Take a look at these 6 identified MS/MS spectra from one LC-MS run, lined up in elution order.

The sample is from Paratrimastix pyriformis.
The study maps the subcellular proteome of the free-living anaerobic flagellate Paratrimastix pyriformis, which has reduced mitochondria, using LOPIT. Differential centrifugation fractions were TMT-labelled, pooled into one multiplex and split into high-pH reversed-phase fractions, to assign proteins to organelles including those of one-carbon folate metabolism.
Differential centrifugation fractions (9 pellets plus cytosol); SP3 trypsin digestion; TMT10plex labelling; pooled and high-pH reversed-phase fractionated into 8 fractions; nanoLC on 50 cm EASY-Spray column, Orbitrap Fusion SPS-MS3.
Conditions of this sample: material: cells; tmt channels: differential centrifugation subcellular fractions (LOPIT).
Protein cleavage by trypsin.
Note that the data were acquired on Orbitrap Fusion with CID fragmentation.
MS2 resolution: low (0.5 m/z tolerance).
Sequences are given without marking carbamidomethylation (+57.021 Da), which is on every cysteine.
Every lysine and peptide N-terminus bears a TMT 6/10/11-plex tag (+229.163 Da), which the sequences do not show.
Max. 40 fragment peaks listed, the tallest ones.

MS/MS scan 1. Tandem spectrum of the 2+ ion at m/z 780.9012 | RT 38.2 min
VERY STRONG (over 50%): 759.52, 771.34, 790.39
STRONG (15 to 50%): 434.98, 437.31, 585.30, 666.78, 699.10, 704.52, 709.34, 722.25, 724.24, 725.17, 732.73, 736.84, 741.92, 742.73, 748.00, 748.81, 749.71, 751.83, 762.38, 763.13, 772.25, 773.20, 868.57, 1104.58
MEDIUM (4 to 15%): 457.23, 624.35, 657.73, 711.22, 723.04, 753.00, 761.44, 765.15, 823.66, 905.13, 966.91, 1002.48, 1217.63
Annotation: 771.34 [b5] | 790.39 [y7] | 585.30 [b3] | 1104.58 [y10] | 457.23 [b2] | 1002.48 [b8] | 1217.63 [y11]
Top candidate: NLQADGSSQQQR
How sure: 0.99
Not ruled out: n/a
Chemical formula: C59[13C]4H106N21[15N]O24
Share of listed intensity explained: 28%
Backbone bonds with an ion: 5 of 11

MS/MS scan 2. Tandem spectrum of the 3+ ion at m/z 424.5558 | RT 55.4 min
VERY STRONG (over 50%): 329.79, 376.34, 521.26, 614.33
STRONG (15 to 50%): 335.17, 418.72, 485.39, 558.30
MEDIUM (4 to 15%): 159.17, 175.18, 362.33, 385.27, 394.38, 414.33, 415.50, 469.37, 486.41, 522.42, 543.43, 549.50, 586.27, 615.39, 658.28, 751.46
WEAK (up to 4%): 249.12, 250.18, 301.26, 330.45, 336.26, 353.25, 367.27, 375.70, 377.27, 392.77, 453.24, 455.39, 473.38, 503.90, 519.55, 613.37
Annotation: 521.26 [y3] | 614.33 [b4] | 376.34 [b5 2+] | 329.79 [y4 2+] | 418.72 [prec-H2O 3+] | 485.39 [b3] | 335.17 [y2] | 658.28 [y4] | 522.42 [y3 isotope] | 615.39 [b4 isotope] | 414.33 [b2] | 751.46 [b5] | 469.37 [b6 2+] | 549.50 [b7 2+] | 175.18 [y1] | 394.38 [y5 2+] | 159.17 [imm W] | 301.26 [b1]
Top candidate: ALAEHWCR
How sure: 0.99
Not ruled out: n/a
Chemical formula: C53[13C]4H87N16[15N]O14S
Share of listed intensity explained: 81%
Backbone bonds with an ion: 7 of 7

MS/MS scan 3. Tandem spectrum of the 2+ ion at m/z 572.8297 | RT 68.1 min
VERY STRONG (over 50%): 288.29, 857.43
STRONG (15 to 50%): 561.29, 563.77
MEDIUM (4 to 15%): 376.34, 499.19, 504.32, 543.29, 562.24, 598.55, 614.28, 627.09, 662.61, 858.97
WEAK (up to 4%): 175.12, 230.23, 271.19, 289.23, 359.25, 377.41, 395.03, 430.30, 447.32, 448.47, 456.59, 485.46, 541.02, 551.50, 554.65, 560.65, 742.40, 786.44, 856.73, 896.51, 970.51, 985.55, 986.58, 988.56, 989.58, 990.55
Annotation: 857.43 [b6] | 288.29 [y2] | 563.77 [prec-H2O 2+] | 543.29 [b3] | 614.28 [b4] | 271.19 [y2-NH3] | 175.12 [y1] | 359.25 [b1] | 786.44 [y7] | 970.51 [b7] | 742.40 [b5] | 430.30 [b2]
Top candidate: EALAQDLR
How sure: 0.99
Not ruled out: n/a
Chemical formula: C46[13C]4H86N13[15N]O16
Share of listed intensity explained: 60%
Backbone bonds with an ion: 7 of 7

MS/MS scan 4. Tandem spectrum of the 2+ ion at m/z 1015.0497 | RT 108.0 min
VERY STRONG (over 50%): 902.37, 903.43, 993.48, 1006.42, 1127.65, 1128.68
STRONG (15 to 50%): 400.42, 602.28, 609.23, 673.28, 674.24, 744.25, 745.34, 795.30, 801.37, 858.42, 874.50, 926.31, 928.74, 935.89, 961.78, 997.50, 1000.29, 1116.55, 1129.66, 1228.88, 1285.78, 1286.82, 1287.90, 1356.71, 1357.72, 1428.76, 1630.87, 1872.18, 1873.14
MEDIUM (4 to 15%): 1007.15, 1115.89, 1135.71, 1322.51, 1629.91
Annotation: 1127.65 [y10] | 902.37 [b8] | 903.43 [b8 isotope] | 1285.78 [y12] | 673.28 [b5] | 602.28 [b4] | 1286.82 [y12 isotope] | 1356.71 [y13] | 744.25 [b6] | 400.42 [b2] | 874.50 [a8] | 801.37 [b7] | 1629.91 [y16]
Top candidate: GITTAAGTPGWSSPEVLR
How sure: 0.90
Not ruled out: n/a
Chemical formula: C87[13C]4H146N23[15N]O28
Share of listed intensity explained: 37%
Backbone bonds with an ion: 6 of 17

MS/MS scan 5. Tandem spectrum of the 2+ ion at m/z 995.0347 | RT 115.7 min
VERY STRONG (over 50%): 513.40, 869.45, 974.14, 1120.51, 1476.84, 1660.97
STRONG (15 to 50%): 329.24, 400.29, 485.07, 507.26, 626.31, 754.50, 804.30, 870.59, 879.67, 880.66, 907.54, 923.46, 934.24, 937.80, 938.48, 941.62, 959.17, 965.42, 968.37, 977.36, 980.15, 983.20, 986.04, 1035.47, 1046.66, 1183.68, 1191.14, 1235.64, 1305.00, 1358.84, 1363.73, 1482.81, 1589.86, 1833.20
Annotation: 1120.51 [y10] | 513.40 [b3] | 869.45 [b6] | 1476.84 [y13] | 1660.97 [y15] | 626.31 [b4] | 1363.73 [y12] | 986.04 [prec-H2O 2+] | 1235.64 [y11] | 754.50 [b5] | 400.29 [b2] | 1482.81 [b12] | 507.26 [y4] | 870.59 [b6 isotope] | 1589.86 [y14] | 329.24 [b1] | 934.24 [y8] | 1183.68 [b9]
Top candidate: VAIIQDEGQGIEANFR
How sure: 0.99
Not ruled out: n/a
Chemical formula: C84[13C]4H142N23[15N]O28
Share of listed intensity explained: 53%
Backbone bonds with an ion: 9 of 15

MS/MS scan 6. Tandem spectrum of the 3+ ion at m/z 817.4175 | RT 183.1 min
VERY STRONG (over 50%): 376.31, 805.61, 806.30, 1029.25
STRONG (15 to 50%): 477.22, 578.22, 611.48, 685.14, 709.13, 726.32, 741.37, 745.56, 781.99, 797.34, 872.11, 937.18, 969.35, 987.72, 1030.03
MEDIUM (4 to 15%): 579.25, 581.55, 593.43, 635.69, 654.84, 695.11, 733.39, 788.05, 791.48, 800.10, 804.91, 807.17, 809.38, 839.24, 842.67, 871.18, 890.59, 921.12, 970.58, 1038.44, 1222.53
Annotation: 805.61 [b13 2+] | 376.31 [y1] | 685.14 [b11 2+] | 611.48 [b10 2+] | 937.18 [b15 2+] | 578.22 [y3] | 741.37 [b12 2+] | 969.35 [y6] | 987.72 [b16 2+] | 477.22 [y2] | 871.18 [b14 2+ or b7-H2O] | 579.25 [y3 isotope] | 1038.44 [b17 2+] | 839.24 [y12 2+]
Top candidate: DGTGTIDFNAFLEMMTTK
How sure: 0.90
Not ruled out: n/a
Chemical formula: C102[13C]8H174N22[15N]2O34S2
Share of listed intensity explained: 46%
Backbone bonds with an ion: 8 of 17